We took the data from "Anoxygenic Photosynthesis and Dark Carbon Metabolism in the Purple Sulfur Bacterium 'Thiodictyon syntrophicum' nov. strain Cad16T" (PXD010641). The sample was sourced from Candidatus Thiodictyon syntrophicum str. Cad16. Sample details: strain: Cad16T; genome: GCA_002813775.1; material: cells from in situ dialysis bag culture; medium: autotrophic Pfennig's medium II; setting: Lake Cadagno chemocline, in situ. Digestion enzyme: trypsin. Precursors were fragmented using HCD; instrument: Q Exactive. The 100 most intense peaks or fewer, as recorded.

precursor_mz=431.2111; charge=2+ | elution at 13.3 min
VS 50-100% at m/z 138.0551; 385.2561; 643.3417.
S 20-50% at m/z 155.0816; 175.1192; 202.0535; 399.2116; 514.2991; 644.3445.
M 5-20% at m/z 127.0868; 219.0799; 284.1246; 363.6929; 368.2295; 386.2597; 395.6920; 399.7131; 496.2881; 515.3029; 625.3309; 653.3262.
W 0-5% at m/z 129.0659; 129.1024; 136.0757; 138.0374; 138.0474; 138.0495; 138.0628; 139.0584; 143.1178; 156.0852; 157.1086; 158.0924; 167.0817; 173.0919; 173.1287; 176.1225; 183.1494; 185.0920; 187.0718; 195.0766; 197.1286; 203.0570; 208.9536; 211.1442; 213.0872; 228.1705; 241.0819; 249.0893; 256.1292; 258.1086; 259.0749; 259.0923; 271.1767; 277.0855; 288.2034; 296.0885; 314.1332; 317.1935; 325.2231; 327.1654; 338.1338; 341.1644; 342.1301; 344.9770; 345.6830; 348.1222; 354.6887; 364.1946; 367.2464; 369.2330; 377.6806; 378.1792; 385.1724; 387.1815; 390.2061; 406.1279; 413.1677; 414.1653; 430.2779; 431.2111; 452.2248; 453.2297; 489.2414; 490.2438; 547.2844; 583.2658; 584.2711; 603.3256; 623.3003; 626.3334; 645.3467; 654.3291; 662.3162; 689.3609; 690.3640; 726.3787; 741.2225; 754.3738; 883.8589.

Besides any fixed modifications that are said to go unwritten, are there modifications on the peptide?
Yep: oxidation on M2.

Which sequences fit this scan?
* AM(ox)EEPLR: 85%

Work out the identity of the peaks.
b2-CH4SO at 155.0816, b2-CH4SO M+1 at 156.0852, y1-H2O at 157.1086, y1-NH3 at 158.0924, y1 at 175.1192, y1 M+1 at 176.1225, int. PL-CO at 183.1494, int. PL at 211.1442, b2 at 219.0799, int. EE-H2O at 241.0819, int. M(ox)E-CO at 249.0893, int. M(ox)E-H2O at 259.0749, int. EE at 259.0923, y2-NH3 at 271.1767, int. M(ox)E at 277.0855, b3-CH4SO at 284.1246, y2 at 288.2034, b3 at 348.1222, y6-CH4SO 2+ at 363.6929, y6-CH4SO 2+ M+1 at 364.1946, y3-H2O at 367.2464, y3-NH3 at 368.2295, y3-NH3 M+1 at 369.2330, y3 at 385.2561, y3 M+1 at 386.2597, y6-NH3 2+ at 387.1815, y6 2+ at 395.6920, p-CH4SO 2+ at 399.2116, p-CH4SO 2+ M+1 at 399.7131, int. M(ox)EE at 406.1279, b4-CH4SO at 413.1677, p 2+ at 431.2111, y4-H2O at 496.2881, y4 at 514.2991, y4 M+1 at 515.3029, b6-CH4SO at 623.3003, y5-H2O at 625.3309, y5-H2O M+1 at 626.3334, y5 at 643.3417, y5 M+1 at 644.3445, y5 M+2 at 645.3467, y6-CH4SO at 726.3787

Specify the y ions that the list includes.
y1, y2, y3, y4, y5 and y6.

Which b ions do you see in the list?
b2 and b3.

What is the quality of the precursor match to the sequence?
The error is +1.7 ppm relative to the theoretical m/z of 431.2104.